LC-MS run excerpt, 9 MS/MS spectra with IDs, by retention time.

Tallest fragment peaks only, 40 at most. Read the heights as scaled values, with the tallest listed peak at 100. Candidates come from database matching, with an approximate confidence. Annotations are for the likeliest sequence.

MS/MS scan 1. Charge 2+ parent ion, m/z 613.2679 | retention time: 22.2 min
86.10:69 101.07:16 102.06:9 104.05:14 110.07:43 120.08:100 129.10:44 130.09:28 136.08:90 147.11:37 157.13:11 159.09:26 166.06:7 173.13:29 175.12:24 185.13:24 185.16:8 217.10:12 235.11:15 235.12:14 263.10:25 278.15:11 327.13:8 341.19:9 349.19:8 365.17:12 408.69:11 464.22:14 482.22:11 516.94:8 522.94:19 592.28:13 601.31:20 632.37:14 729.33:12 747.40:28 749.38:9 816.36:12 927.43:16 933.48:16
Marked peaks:
147.11  y_1
278.15  y_2
349.19  y_3
592.28  y_5
729.33  y_6
365.17  y_6 2+
816.36  y_7
408.69  y_7 2+
482.22  y_8 2+
263.10  b_2
129.10  y_1-H2O
130.09  y_1-NH3
235.11  a_2
102.06  immonium E
104.05  immonium M
110.07  immonium H
120.08  immonium F
Suggested sequence: FDFSHNEAMK - 99%
Modified residues: none; Theoretical neutral mass: 1224.5234 Da; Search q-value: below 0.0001

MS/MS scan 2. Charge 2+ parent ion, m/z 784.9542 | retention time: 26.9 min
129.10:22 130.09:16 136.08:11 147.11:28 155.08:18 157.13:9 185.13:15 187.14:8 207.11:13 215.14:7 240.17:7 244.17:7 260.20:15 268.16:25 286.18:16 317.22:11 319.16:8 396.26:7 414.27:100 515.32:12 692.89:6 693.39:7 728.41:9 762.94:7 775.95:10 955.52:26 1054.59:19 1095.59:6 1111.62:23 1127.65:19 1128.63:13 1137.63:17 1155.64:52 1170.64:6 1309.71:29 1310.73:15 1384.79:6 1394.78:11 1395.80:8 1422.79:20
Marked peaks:
147.11  y_1
260.20  y_2
317.22  y_3
414.27  y_4
515.32  y_5
1170.64  y_11
1384.79  y_13
692.89  y_13 2+
728.41  y_14 2+
185.13  b_2
286.18  b_3
955.52  b_9
1054.59  b_10
1155.64  b_11
1309.71  b_13
1422.79  b_14
129.10  y_1-H2O
130.09  y_1-NH3
396.26  y_4-H2O
268.16  b_3-H2O
1137.63  b_11-H2O
157.13  a_2
1127.65  a_11
775.95  precursor-H2O 2+
155.08  internal PG
187.14  internal TL-CO
215.14  internal TL
693.39  y_13 2+ 13C
Suggested sequence: IATLGDRVEVTPGLK - 99%
Modified residues: none; Theoretical neutral mass: 1567.8934 Da; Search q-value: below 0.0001

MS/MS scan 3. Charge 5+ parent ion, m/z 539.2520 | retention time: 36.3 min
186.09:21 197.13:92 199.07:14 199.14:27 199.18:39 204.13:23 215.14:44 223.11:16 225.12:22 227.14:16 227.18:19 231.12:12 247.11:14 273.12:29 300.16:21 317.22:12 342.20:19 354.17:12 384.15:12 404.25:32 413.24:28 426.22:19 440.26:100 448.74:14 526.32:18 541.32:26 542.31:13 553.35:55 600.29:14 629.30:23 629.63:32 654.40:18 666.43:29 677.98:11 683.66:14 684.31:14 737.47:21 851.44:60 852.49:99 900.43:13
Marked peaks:
204.13  y_2
317.22  y_3
404.25  y_4
541.32  y_5
654.40  y_6
600.29  y_16 3+
629.30  y_17 3+
683.66  y_18 3+
448.74  y_8-NH3 2+
225.12  b_2-H2O
354.17  b_3-H2O
215.14  a_2
273.12  internal SGQ
629.63  y_17 3+ 13C
Suggested sequence: ELESGQYSDGDKHAFDQMLHSLGK - 90%
Modified residues: none; Theoretical neutral mass: 2691.2235 Da; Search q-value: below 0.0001
Looks chimeric with: ILDALLPPAR, charge 2, m/z 539.83; its peaks: b_2 227.18, b_3 342.20, b_4 413.24, y_4 440.26, b_5 526.32, y_5 553.35, y_6 666.43, y_7 737.47

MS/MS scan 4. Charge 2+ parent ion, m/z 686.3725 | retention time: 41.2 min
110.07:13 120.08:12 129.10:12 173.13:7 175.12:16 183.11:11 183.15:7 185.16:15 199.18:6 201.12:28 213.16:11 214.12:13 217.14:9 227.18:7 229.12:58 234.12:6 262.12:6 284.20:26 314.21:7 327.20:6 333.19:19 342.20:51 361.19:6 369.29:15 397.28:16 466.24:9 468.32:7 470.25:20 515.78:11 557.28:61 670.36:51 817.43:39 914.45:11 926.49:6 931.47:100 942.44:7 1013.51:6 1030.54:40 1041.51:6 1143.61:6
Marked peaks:
175.12  y_1
333.19  y_3
470.25  y_4
557.28  y_5
670.36  y_6
817.43  y_7
931.47  y_8
466.24  y_8 2+
1030.54  y_9
515.78  y_9 2+
229.12  b_2
342.20  b_3
914.45  y_8-NH3
1013.51  y_9-NH3
201.12  a_2
314.21  a_3
185.16  internal IV-CO
213.16  internal IV
214.12  internal VN
234.12  internal NF-CO
262.12  internal NF
327.20  internal IVN
361.19  internal VNF
110.07  immonium H
120.08  immonium F
Suggested sequence: LDIVNFISHGTR - 99%
Modified residues: none; Theoretical neutral mass: 1370.7306 Da; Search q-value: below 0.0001

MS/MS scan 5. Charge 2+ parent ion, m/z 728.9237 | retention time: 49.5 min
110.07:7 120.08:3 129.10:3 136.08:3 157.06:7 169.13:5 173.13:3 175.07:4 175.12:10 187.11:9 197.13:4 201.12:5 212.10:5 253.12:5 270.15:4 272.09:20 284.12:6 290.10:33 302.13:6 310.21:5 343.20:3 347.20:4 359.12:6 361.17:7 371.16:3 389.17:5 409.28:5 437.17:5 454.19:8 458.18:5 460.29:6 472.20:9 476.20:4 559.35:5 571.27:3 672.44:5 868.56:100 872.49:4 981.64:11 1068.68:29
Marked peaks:
175.12  y_1
347.20  y_3
460.29  y_4
559.35  y_5
672.44  y_6
868.56  y_8
981.64  y_9
1068.68  y_10
175.07  b_2
290.10  b_3
389.17  b_4
476.20  b_5
157.06  b_2-H2O
272.09  b_3-H2O
371.16  b_4-H2O
458.18  b_5-H2O
571.27  b_6-H2O
361.17  a_4
169.13  internal PV-CO
173.13  internal SL-CO
187.11  internal VS
197.13  internal PV
201.12  internal SL
284.12  internal SDV-H2O
302.13  internal SDV
310.21  internal LPV
409.28  internal PVLV
Suggested sequence: SSDVSLPVLVLTAR - 99%
Modified residues: none; Theoretical neutral mass: 1455.8297 Da; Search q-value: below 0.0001

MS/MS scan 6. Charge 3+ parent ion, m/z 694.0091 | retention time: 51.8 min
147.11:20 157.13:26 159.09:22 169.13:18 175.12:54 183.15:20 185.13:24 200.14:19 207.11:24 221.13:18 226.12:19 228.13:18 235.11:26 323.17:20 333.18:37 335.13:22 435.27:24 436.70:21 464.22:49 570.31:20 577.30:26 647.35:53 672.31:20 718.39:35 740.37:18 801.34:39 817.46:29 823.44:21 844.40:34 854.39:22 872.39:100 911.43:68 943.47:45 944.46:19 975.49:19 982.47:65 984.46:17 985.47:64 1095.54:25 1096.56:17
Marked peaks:
147.11  y_1
333.18  y_3
464.22  y_4
577.30  y_5
740.37  y_6
911.43  y_8
982.47  y_9
1095.54  y_10
943.47  y_17 2+
672.31  b_6
801.34  b_7
872.39  b_8
436.70  b_8 2+
985.47  b_9
854.39  b_8-H2O
844.40  a_8
157.13  internal AL-CO
185.13  internal AL
335.13  internal GNY
Suggested sequence: GHNYSLEALLAGNYLMADK - 99%
Modified residues: none; Theoretical neutral mass: 2079.0095 Da; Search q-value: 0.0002

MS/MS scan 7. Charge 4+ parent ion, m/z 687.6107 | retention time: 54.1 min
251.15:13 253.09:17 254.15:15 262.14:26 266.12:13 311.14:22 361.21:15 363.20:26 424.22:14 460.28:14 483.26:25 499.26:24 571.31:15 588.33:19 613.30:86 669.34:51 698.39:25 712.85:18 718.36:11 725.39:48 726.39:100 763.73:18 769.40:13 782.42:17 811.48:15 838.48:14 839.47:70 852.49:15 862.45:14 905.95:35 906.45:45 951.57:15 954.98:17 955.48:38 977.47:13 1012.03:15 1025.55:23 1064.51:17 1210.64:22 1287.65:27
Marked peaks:
262.14  y_2
361.21  y_3
460.28  y_4
588.33  y_5
725.39  y_6
363.20  y_6 2+
838.48  y_7
1210.64  y_11
954.98  y_16 2+
499.26  b_4
613.30  b_5
726.39  b_6
839.47  b_7
1025.55  b_8
1287.65  b_10
712.85  b_11 2+
769.40  b_12 2+
905.95  b_15 2+
955.48  b_16 2+
1012.03  b_17 2+
571.31  y_5-NH3
698.39  a_6
811.48  a_7
251.15  internal HL
253.09  internal DH
266.12  internal HQ
906.45  b_15 2+ 13C
Suggested sequence: NRLDNIIWFDHLSGEVIHQVVDK - 99%
Modified residues: none; Theoretical neutral mass: 2746.4191 Da; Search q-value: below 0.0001

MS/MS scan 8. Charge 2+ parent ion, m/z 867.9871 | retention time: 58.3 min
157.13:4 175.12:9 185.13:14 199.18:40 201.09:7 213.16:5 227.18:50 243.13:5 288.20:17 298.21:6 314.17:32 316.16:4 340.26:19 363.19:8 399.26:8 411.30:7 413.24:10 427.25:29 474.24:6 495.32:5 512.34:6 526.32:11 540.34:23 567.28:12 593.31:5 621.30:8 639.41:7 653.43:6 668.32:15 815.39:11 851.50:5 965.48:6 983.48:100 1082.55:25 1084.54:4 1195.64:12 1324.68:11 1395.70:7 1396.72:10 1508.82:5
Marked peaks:
363.19  y_3
567.28  y_5
668.32  y_6
815.39  y_7
983.48  y_9
1082.55  y_10
1195.64  y_11
1324.68  y_12
1395.70  y_13
227.18  b_2
340.26  b_3
411.30  b_4
540.34  b_5
653.43  b_6
965.48  y_9-H2O
199.18  a_2
512.34  a_5
157.13  internal LA-CO
185.13  internal LA
201.09  internal AE
213.16  internal IV
243.13  internal EI
298.21  internal ILA
314.17  internal LAE
316.16  internal PAF
413.24  internal AEIV
427.25  internal ILAE
474.24  internal PAFTG
621.30  internal PAFTGF
1396.72  y_13 13C
Suggested sequence: LILAEIVPAFTGFSEK - 99%
Modified residues: none; Theoretical neutral mass: 1733.9604 Da; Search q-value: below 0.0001

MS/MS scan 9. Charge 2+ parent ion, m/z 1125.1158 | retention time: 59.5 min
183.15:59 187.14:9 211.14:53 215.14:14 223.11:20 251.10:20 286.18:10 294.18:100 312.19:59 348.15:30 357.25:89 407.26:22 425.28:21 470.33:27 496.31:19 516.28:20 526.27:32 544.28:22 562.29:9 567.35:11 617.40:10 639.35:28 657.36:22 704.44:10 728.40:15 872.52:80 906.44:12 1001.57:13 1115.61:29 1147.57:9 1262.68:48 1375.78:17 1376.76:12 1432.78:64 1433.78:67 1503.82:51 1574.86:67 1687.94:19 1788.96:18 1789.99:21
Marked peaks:
357.25  y_3
470.33  y_4
617.40  y_5
704.44  y_6
872.52  y_8
1001.57  y_9
1115.61  y_10
1262.68  y_11
1432.78  y_13
1503.82  y_14
1574.86  y_15
1687.94  y_16
251.10  b_2
348.15  b_3
562.29  b_5
544.28  b_5-H2O
657.36  b_6-H2O
728.40  b_7-H2O
223.11  a_2
183.15  internal PI-CO
187.14  internal IT-CO
211.14  internal PI
215.14  internal IT
286.18  internal TIA
294.18  internal PIT-H2O
312.19  internal PIT
425.28  internal PITI
496.31  internal PITIA
516.28  internal PASFL
567.35  internal PITIAA
1433.78  y_13 13C
Suggested sequence: SYPITIAAGLFNEPASFLPLK - 99%
Modified residues: none; Theoretical neutral mass: 2248.2144 Da; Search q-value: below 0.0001

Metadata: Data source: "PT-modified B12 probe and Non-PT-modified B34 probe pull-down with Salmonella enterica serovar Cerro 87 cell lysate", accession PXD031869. Material from Salmonella enterica subsp. enterica serovar Cerro was analysed. Streptavidin bead pull-down with biotinylated DNA probes, SDS-PAGE, in-gel trypsin digestion, Strata X desalting, nano-LC C18 (44 min gradient), Q Exactive HCD MS/MS, Mascot search. Sample conditions: strain: Cerro 87; material: cell lysate pull-down; medium: LB; treatment: PT-modified DNA probe B12 pull-down. The proteins underwent trypsin digestion. Which instrument? Q Exactive.